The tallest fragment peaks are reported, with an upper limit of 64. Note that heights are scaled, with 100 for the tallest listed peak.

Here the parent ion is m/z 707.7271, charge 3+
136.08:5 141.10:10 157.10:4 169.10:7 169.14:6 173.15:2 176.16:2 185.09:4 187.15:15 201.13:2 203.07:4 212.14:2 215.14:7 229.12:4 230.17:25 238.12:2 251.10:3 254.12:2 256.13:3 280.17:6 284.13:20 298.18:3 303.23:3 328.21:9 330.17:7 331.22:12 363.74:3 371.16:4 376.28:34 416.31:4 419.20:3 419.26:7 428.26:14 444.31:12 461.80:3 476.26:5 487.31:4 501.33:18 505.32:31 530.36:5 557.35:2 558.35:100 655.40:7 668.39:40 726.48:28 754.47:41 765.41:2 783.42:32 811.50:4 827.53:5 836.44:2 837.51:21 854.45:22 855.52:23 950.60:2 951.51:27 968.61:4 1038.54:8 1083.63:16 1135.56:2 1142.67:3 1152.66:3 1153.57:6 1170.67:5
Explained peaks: 136.08 -> immonium Y; 141.10 -> internal PA-CO; 157.10 -> internal SP-CO; 169.10 -> internal PA; 185.09 -> internal SP; 187.15 -> internal TL-CO; 201.13 -> internal VT; 203.07 -> internal DS; 215.14 -> internal TL; 229.12 -> internal LD; 230.17 -> cleaved tag; 238.12 -> internal SPA-H2O; 256.13 -> internal SPA; 280.17 -> internal PVT-H2O; 284.13 -> internal PAD; 298.18 -> internal PVT; 303.23 -> a1; 330.17 -> internal TLD; 331.22 -> b1; 371.16 -> internal DSPA; 376.28 -> y1; 416.31 -> a2; 444.31 -> b2; 476.26 -> y6 2+; 487.31 -> y2-H2O; 501.33 -> b3; 505.32 -> y2; 530.36 -> a4; 558.35 -> b4; 655.40 -> b5; 668.39 -> y3; 726.48 -> a6; 754.47 -> b6; 765.41 -> y4-H2O; 783.42 -> y4; 827.53 -> a7; 836.44 -> y5-H2O; 837.51 -> b7-H2O; 854.45 -> y5; 855.52 -> b7; 950.60 -> b8-H2O; 951.51 -> y6; 968.61 -> b8; 1038.54 -> y7; 1083.63 -> b9; 1135.56 -> y8-H2O; 1142.67 -> a10; 1152.66 -> b10-H2O; 1153.57 -> y8; 1170.67 -> b10
Putative peptide: [TMT6plex]-TLGGPVTLDSPADYEK[TMT6plex]
Probability: 0.99
PTMs: a TMT 6/10/11-plex tag on the N-terminus and a TMT 6/10/11-plex tag on K16; Theoretical neutral mass: 2120.1407 Da; Precursor mass error: +8.8 ppm; Intensity explained: 92%; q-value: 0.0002; Source protein: Glycine--tRNA ligase beta subunit (glyS, B8FUJ0); Position in protein: 190-205; Protein's organism: Desulfitobacterium hafniense; Observed mass: 2120.159 Da

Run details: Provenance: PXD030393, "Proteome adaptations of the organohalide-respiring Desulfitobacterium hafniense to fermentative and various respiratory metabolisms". Species sampled: Desulfitobacterium hafniense DCB-2. Conditions of this sample: strain: DCB-2; material: cells; extract: OFF-Gel peptide fraction; fraction: 01. Proteins were cut into peptides with trypsin. Instrument: Orbitrap Fusion Lumos (fragmentation by HCD).